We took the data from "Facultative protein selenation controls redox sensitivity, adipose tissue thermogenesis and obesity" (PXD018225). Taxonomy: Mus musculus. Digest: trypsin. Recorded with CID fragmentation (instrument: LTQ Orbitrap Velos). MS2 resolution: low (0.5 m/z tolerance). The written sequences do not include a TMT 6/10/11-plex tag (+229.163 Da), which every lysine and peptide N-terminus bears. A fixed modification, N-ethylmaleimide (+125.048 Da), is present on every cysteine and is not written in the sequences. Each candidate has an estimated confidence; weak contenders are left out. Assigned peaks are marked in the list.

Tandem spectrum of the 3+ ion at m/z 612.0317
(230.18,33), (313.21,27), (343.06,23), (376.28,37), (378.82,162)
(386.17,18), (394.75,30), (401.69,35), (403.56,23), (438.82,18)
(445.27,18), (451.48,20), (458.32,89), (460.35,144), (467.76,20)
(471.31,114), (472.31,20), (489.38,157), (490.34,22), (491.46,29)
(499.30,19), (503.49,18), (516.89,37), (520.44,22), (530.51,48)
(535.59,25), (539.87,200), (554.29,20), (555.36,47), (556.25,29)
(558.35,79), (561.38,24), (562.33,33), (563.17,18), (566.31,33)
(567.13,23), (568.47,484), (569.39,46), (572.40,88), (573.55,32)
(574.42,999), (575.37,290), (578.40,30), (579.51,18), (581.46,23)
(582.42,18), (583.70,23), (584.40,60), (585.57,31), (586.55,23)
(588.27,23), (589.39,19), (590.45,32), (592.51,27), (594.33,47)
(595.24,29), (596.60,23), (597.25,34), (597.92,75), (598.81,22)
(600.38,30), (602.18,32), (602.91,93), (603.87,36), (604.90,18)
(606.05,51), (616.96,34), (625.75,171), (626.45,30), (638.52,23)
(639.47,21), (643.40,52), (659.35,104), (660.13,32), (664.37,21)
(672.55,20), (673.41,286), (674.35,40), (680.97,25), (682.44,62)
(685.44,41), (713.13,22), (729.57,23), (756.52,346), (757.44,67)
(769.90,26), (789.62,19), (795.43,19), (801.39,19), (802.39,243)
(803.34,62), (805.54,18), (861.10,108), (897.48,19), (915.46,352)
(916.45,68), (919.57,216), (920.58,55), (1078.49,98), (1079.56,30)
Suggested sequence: unidentified
Measured neutral mass: 1833.073 Da